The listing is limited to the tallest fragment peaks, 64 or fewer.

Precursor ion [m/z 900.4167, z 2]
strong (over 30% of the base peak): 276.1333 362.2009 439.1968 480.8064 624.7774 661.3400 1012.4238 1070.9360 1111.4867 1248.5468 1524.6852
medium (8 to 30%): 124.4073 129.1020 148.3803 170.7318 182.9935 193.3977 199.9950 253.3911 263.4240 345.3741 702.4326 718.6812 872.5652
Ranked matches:
1) FQYIHVDEYQDTNK, probability 90%
Precursor mass error: +1.5 ppm | Matched intensity: 57% | Bond coverage: 6 of 13
Fragment ions:
y3 362.2009
y8 1012.4238
y9 1111.4867
y10 1248.5468
y10(2+) 624.7774
y12 1524.6852
b2 276.1333
b3 439.1968
y1-H2O 129.1020

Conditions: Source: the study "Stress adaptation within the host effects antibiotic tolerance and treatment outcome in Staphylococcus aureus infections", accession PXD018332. The material is from Staphylococcus aureus. The study asks how host-mediated stress (acidic pH, neutrophils, murine abscesses) and antibiotic treatment promote antibiotic-tolerant persisters in Staphylococcus aureus. Proteomics of insoluble protein fractions was used to link protein aggregation with dormancy and regrowth. Experimental condition: extract: insoluble protein fraction, trypsin digest. Proteins were cut into peptides with trypsin. Spectra were acquired on Q Exactive.